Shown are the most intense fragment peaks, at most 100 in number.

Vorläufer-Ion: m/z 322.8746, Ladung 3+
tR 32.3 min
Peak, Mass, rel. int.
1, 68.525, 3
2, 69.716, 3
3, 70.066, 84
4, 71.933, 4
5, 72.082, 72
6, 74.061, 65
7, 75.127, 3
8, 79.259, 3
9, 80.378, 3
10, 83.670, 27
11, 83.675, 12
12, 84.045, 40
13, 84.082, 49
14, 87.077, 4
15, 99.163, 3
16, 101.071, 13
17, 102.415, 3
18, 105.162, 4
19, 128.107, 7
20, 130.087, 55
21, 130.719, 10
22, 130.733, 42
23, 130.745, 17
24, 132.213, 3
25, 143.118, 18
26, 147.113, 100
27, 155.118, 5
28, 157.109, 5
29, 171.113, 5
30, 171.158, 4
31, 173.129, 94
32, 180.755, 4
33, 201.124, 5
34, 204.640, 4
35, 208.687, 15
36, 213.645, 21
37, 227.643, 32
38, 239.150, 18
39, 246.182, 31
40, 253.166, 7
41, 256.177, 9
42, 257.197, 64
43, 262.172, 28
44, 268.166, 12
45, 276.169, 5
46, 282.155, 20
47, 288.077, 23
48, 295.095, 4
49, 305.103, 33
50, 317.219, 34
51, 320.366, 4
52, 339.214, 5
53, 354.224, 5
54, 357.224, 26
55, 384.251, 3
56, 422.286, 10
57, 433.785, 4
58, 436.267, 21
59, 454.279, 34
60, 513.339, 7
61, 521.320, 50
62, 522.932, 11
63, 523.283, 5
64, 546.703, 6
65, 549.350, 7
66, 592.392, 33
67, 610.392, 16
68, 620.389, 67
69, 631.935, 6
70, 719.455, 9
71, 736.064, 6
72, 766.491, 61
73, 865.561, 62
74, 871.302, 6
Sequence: TVRPPVAVK 99%
PTMs: none
Bonds covered: 8 of 8
From protein: Collagen alpha-3(VI) chain (COL6A3, P12111)
Location: 2929-2937
Neutral mass: 965.602 Da
Order not shown by the fragments: none
Matched peaks:
70.066	imm P
72.082	imm V
74.061	y1++
84.082	imm K-NH3
130.087	y1-NH3
143.118	int VA-CO
147.113	y1
171.113	int VA
173.129	a2
201.124	b2
227.643	b4++
246.182	y2
256.177	int VR
268.166	int PVA
276.169	b5++
317.219	y3
339.214	b3-H2O
357.224	b3
436.267	b4-H2O
454.279	b4
513.339	y5
610.392	y6
766.491	y7
865.561	y8

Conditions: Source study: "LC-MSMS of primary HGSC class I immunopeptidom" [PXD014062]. The sample under study is from Homo sapiens. The peptides were analyzed without enzymatic digestion. Source instrument: Q Exactive HF.